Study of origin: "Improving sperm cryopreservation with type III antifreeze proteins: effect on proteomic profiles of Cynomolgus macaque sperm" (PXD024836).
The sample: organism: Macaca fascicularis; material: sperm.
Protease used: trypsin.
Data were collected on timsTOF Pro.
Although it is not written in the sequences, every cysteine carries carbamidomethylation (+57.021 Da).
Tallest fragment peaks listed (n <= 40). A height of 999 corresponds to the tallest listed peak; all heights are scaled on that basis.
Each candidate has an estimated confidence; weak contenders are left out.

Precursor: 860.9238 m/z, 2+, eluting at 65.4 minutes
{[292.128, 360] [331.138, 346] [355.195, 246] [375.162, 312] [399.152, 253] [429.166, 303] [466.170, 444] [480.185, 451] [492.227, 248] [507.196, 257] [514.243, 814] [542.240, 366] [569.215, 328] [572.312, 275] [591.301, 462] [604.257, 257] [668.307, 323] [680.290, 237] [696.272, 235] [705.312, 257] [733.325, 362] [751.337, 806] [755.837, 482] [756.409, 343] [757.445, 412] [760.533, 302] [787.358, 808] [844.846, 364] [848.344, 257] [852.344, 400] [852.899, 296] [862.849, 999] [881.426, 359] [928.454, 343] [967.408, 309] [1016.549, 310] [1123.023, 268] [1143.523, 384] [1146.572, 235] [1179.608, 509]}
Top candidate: SPEDIYQMALNQALK - 0.75; else anything else - 0.25
Neutral mass: 1719.833 Da
Fragment matches: y7 = 757.445, y9 = 1016.549, y10 = 1179.608, b4 = 429.166, b5 = 542.240, b6 = 705.312, a5 = 514.243